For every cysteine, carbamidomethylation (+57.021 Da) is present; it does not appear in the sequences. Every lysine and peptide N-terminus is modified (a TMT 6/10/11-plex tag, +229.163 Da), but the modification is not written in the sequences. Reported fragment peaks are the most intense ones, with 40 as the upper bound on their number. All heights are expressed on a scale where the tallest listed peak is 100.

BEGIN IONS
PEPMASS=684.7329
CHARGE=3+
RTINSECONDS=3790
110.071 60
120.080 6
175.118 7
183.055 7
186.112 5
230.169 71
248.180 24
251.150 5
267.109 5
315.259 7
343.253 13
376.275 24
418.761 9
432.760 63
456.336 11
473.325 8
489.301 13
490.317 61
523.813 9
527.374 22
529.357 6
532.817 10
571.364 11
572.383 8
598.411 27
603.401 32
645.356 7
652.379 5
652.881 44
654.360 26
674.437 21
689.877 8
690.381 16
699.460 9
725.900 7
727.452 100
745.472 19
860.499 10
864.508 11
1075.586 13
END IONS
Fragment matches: 376.275 y1 +K, 490.317 y3 +GG, 603.401 y4 +L, 674.437 y5 +A, 745.472 y6 +A, 860.499 y7 +D, 1075.586 y9 +SQ, 343.253 b1 +I, 456.336 b2 +L, 527.374 b3 +A, 598.411 b4 +A, 727.452 b5 +E, 864.508 b6 +H, 432.760 b6++, 489.301 b7++ +L, 532.817 b8++ +S, 654.360 b10++ +QD, 689.877 b11++ +A, 523.813 b8-H2O++, 645.356 b10-H2O++, 315.259 a1, 699.460 a5, 251.150 internal HL, 267.109 internal EH, 110.071 imm H, 230.169 intact tag
First choice: ILAAEHLSQDAALGGK - 99%
Molecular formula: C85[13C]8H156N22[15N]2O27
Calculated monoisotopic mass: 2051.1781 Da
Precursor mass error: -0.6 ppm
Matched intensity: 80%
Bond coverage: 14 of 15
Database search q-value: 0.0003
Organism: Mus musculus
Measured neutral mass: 2051.177 Da
Stretches of unproven order: none

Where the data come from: Species in the dataset: Homo sapiens and Mus musculus. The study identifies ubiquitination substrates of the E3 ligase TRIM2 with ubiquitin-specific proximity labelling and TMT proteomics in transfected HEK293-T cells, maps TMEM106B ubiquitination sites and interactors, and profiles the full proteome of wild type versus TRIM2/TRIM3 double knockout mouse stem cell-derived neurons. Conditions of this sample: method: TMT isobaric labelling, high pH reversed-phase fractionation, nanoLC-MS/MS DDA; fraction: fraction 3. Proteins were proteolysed with trypsin. Fragmentation used: HCD.